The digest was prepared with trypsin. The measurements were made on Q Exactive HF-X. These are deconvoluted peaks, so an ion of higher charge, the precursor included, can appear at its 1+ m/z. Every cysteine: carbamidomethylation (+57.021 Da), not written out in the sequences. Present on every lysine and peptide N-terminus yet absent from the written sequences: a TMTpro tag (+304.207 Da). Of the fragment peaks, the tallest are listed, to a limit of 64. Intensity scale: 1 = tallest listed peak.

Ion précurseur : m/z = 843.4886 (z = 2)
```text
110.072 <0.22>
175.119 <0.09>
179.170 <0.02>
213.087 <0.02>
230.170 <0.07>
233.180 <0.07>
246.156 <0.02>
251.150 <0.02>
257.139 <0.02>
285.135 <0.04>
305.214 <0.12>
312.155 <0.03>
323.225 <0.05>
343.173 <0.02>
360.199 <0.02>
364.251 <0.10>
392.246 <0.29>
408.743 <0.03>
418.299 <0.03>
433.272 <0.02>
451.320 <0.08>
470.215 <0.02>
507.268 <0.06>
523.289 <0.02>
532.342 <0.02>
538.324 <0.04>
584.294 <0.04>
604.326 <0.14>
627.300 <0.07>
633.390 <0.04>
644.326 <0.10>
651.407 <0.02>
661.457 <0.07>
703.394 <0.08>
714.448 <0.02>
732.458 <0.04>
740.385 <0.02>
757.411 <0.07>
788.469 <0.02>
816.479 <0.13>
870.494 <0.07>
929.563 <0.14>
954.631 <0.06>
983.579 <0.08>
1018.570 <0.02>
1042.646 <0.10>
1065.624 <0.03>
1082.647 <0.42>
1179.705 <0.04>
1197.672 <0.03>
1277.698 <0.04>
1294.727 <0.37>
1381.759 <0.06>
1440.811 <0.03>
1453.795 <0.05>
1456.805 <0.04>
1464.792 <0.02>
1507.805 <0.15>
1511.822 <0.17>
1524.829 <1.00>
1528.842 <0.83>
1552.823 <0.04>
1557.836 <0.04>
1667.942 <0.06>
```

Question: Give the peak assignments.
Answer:
175.119 → y1
246.156 → y2
360.199 → y3
507.268 → y4
644.326 → y5
757.411 → y6
870.494 → y7
983.579 → y8
1082.647 → y9
1197.672 → y10
1294.727 → y11
392.246 → b1
604.326 → b3
703.394 → b4
816.479 → b5
929.563 → b6
1042.646 → b7
1179.705 → b8
1440.811 → b10
343.173 → y3-NH3
627.300 → y5-NH3
740.385 → y6-NH3
1065.624 → y9-NH3
1277.698 → y11-NH3
364.251 → a1
213.087 → PD internal
251.150 → LH internal
257.139 → HF-CO internal
285.135 → HF internal
312.155 → PDV internal
470.215 → HFNA internal
538.324 → PDVLL internal
651.407 → PDVLLL internal
110.072 → immonium H
305.214 → whole tag

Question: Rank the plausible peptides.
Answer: SPDVLLLHFNAR
Conf.: 0.99

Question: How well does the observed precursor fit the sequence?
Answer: Using the theoretical m/z of 843.4865, one obtains an error of +2.4 ppm.